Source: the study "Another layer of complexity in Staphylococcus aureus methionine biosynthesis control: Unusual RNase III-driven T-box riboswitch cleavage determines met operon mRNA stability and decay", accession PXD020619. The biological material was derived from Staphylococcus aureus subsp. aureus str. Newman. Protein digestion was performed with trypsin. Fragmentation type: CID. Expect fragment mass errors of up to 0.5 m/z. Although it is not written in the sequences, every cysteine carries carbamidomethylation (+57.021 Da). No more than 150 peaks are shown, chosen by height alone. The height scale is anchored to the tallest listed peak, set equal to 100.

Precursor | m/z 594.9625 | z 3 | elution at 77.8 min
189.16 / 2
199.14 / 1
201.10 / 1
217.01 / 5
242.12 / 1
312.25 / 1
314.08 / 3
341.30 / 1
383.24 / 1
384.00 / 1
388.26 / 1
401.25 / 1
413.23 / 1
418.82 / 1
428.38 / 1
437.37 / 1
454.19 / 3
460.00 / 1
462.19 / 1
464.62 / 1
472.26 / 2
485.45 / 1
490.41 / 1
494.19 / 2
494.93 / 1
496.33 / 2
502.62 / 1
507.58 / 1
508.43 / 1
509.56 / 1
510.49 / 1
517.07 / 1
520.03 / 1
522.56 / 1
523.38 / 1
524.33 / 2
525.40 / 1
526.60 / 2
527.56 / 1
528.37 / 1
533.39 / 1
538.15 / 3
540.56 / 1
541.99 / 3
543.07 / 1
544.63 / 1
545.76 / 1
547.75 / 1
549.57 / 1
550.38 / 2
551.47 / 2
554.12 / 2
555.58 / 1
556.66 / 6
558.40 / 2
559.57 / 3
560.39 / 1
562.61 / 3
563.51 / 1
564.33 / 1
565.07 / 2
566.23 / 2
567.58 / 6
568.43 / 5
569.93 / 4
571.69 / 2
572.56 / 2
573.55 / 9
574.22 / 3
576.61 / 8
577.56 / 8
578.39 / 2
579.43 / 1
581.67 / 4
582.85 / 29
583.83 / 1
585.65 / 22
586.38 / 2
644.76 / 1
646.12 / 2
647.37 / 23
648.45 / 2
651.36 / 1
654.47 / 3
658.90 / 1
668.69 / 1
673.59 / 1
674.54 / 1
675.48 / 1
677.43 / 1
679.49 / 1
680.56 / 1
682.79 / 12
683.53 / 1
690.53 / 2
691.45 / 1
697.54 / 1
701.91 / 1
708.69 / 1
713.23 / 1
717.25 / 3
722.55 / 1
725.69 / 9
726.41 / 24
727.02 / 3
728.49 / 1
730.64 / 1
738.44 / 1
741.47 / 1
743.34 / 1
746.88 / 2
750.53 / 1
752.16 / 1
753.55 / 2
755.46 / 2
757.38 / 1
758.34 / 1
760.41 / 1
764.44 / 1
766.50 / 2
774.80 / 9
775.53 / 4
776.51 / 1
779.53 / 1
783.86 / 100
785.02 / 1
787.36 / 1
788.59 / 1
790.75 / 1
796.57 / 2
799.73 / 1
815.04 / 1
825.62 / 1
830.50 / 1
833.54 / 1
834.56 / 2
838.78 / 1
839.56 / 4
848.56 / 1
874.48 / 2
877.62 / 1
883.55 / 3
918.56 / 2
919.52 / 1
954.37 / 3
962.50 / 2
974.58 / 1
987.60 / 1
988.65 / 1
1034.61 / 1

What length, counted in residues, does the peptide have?
Peptide length = 15 residues.

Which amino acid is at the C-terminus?
That is lysine (K).

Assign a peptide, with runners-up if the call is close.
DTDSALQENEELFK(+8.01)K(+8.01)
Confidence: high, 99%
Also possible: none close

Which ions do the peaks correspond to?
189.16 (a2), 217.01 (b2), 314.08 (b3-H2O), 647.37 (y10^2+), 682.79 (y11^2+), 726.41 (y12^2+), 774.80 (y13-H2O^2+), 783.86 (y13^2+)